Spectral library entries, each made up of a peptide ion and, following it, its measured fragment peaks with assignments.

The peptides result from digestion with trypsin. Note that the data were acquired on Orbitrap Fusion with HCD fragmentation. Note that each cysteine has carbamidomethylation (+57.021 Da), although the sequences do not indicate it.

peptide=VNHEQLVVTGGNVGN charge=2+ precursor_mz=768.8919
[126.055, 191]
[129.102, 86]
[133.061, 186] [y1]
[138.055, 254]
[159.076, 71] [internal TG]
[162.076, 58]
[168.065, 71]
[173.056, 176] [y2-NH3]
[173.386, 70]
[186.076, 59]
[186.123, 71] [a2]
[190.082, 252] [y2]
[201.123, 70] [internal VT]
[204.086, 131]
[214.118, 100] [b2]
[216.098, 79] [internal TGG]
[226.118, 117]
[229.093, 144] [internal GGN]
[271.140, 64] [y3-H2O]
[283.140, 91]
[285.119, 112]
[289.150, 215] [y3]
[300.167, 87]
[302.146, 69]
[328.161, 230] [internal GGNV]
[330.141, 330] [internal TGGN]
[351.177, 105] [b3]
[368.157, 68]
[384.187, 96]
[385.183, 65] [y4-H2O]
[395.167, 62] [internal HEQ]
[401.214, 88]
[412.182, 180]
[429.209, 332]
[469.202, 62]
[480.220, 205] [b4]
[483.257, 65]
[517.234, 63] [y6]
[528.280, 149]
[567.800, 99] [b11++]
[601.257, 96] [y7-NH3]
[608.277, 337] [b5]
[616.311, 86] [b12-NH3++]
[618.284, 192] [y7]
[622.295, 69]
[624.820, 91] [b12++]
[674.353, 194] [b13++]
[693.366, 120] [a6]
[700.327, 77] [y8-NH3]
[704.337, 93] [b6-NH3]
[706.384, 68]
[717.354, 75] [y8]
[721.361, 673] [b6]
[792.434, 140] [a7]
[802.421, 72] [b7-H2O]
[803.406, 94] [b7-NH3]
[814.084, 74]
[820.430, 999] [b7]
[902.474, 86] [b8-NH3]
[919.499, 631] [b8]
[1002.535, 141] [b9-H2O]
[1020.549, 155] [b9]
[1134.583, 68] [b11]
[1248.639, 190] [b12]
Probability correct: 99%

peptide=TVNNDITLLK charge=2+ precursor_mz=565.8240
[120.081, 30]
[128.107, 18]
[129.102, 77] [y1-H2O]
[130.086, 53] [y1-NH3]
[136.076, 133]
[147.113, 79] [y1]
[155.082, 17]
[155.118, 25]
[173.128, 999] [a2]
[173.385, 24]
[175.119, 46]
[183.113, 19] [b2-H2O]
[199.181, 25]
[201.123, 232] [b2]
[204.087, 20]
[211.144, 17]
[212.066, 16]
[214.119, 19] [internal VN]
[215.139, 32] [internal IT]
[228.135, 16]
[229.093, 25] [internal NN]
[242.188, 15] [y2-H2O]
[243.133, 16]
[244.166, 16]
[249.160, 78]
[260.197, 55] [y2]
[277.155, 32]
[288.203, 17]
[315.166, 18] [b3]
[344.120, 47] [internal NND]
[373.281, 45] [y3]
[414.335, 17]
[429.212, 20] [b4]
[448.741, 19]
[457.205, 17] [internal NNDI]
[469.263, 85]
[474.328, 103] [y4]
[502.275, 23]
[523.213, 21]
[540.242, 43]
[558.250, 17]
[574.334, 17]
[582.706, 15]
[587.409, 61] [y5]
[602.845, 52]
[603.344, 57]
[634.842, 16]
[637.289, 19]
[642.840, 16]
[653.322, 23]
[659.866, 33]
[671.338, 34]
[671.767, 16]
[701.877, 21]
[702.440, 65] [y6]
[710.392, 46]
[710.891, 47]
[767.395, 21]
[816.482, 69] [y7]
[831.468, 17]
[866.857, 16]
[913.498, 62] [y8-NH3]
[930.526, 486] [y8]
[937.518, 120]
Probability correct: 99%

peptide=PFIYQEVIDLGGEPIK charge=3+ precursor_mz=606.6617
[120.081, 115] [imm(F)]
[129.102, 73] [y1-H2O]
[130.086, 50] [y1-NH3]
[136.076, 149] [imm(Y)]
[147.113, 154] [y1]
[173.390, 133]
[175.119, 53]
[183.149, 124] [internal PI-CO]
[185.165, 59]
[195.117, 75]
[201.123, 285] [internal EV-CO]
[211.144, 107] [internal PI]
[217.134, 107] [a2]
[221.084, 77]
[225.042, 54]
[227.103, 60] [internal EP]
[229.118, 233] [internal EV]
[239.095, 74]
[241.082, 86]
[245.129, 215] [b2]
[251.067, 82]
[258.109, 65] [internal QE]
[260.197, 47] [y2]
[277.000, 128]
[292.130, 68] [internal YQ]
[302.008, 80]
[307.011, 87]
[325.170, 64]
[325.673, 86]
[328.187, 60] [internal VID]
[341.145, 63] [internal GGEP]
[357.148, 72]
[357.179, 116] [internal QEV]
[357.249, 630] [y3]
[358.212, 284] [b3]
[389.694, 63]
[421.171, 117] [internal YQE]
[439.225, 61]
[460.118, 66]
[469.246, 52]
[482.264, 147]
[493.279, 83] [a4]
[520.239, 52] [internal YQEV]
[521.276, 219] [b4]
[530.715, 49]
[538.303, 93]
[543.313, 242] [y5]
[562.151, 53]
[597.230, 54]
[600.335, 999] [y6]
[633.323, 56]
[649.333, 280] [b5]
[713.419, 405] [y7]
[750.384, 83] [a6]
[761.355, 80] [b6-NH3]
[778.376, 821] [b6]
[814.355, 46]
[828.446, 792] [y8]
[849.447, 52] [a7]
[877.445, 396] [b7]
[885.502, 65]
[941.529, 381] [y9]
[1105.554, 134] [b9]
[1336.022, 44]
Probability correct: 99%

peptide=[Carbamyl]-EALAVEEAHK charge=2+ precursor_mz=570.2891
[120.081, 394]
[129.102, 300] [y1-H2O]
[130.086, 73] [y1-NH3]
[136.076, 232]
[145.061, 98] [a1]
[147.113, 309] [y1]
[166.086, 97]
[169.133, 77]
[171.112, 111] [internal AV]
[173.056, 627] [b1]
[173.092, 112] [internal EA-CO]
[173.128, 126]
[173.393, 90]
[175.119, 178]
[183.112, 108]
[185.128, 162] [internal AL]
[185.164, 67]
[199.380, 66]
[201.087, 90] [internal EA]
[201.123, 77]
[209.103, 73] [internal AH]
[226.118, 144]
[233.132, 94]
[233.165, 80]
[244.093, 999] [b2]
[244.165, 125]
[249.160, 85]
[260.196, 78]
[266.161, 78] [y2-H2O]
[284.172, 162] [y2]
[288.202, 76]
[296.161, 68]
[314.170, 76]
[329.182, 106] [a3]
[355.209, 88] [y3]
[356.683, 69] [y6++]
[357.175, 269] [b3]
[428.213, 185] [b4]
[429.246, 77]
[444.909, 79]
[448.744, 179] [y8++]
[484.255, 104] [y4]
[539.305, 99]
[543.293, 65]
[561.770, 118] [prec-NH3++]
[567.284, 64]
[595.282, 73] [y5-H2O]
[610.229, 73]
[613.294, 223] [y5]
[620.320, 64]
[630.318, 64]
[632.291, 76]
[637.290, 121]
[712.360, 492] [y6]
[719.389, 91]
[720.587, 64]
[783.398, 813] [y7]
[809.037, 66]
[839.429, 80]
[894.442, 80]
[896.482, 175] [y8]
[967.514, 189] [y9]
[1110.674, 64]
[1121.518, 65]
Probability correct: 90%

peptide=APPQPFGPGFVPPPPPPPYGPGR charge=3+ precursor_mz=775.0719
[120.081, 180] [imm(F)]
[125.071, 52]
[126.055, 158]
[129.102, 62]
[136.075, 102] [imm(Y)]
[167.118, 118] [internal PP-CO]
[169.097, 43] [b2]
[173.385, 46]
[187.108, 42]
[195.113, 264] [internal PP]
[264.170, 35]
[294.041, 40]
[323.171, 78] [internal PPQ]
[334.697, 36]
[367.232, 44]
[372.195, 222] [y7++]
[394.207, 92] [b4]
[420.721, 433] [y8++]
[469.247, 538] [y9++]
[473.252, 41] [b5-H2O]
[498.753, 67]
[499.253, 69]
[517.774, 999] [y10++]
[566.300, 644] [y11++]
[568.297, 44]
[575.298, 70]
[603.293, 100] [internal PFGPGF]
[614.826, 891] [y12++]
[623.854, 47]
[625.314, 40]
[638.335, 37] [b6]
[646.335, 78] [y6]
[674.369, 48]
[675.370, 49]
[695.349, 54] [b7]
[698.375, 50]
[702.365, 131]
[738.357, 41]
[739.341, 58]
[743.383, 157] [y7]
[745.398, 44]
[773.396, 136]
[840.436, 399] [y8]
[844.656, 38]
[849.422, 132] [b9]
[888.934, 39]
[901.455, 36]
[925.453, 43]
[926.471, 41]
[937.488, 521] [y9]
[964.180, 37]
[978.496, 40]
[996.495, 265] [b10]
[999.517, 41]
[1024.527, 80]
[1034.540, 539] [y10]
[1067.568, 156] [a11]
[1077.550, 37] [b11-H2O]
[1078.540, 43] [b11-NH3]
[1095.561, 738] [b11]
[1131.594, 240] [y11]
[1228.652, 224] [y12]
[1515.085, 36]
[1867.726, 36]
Probability correct: 99%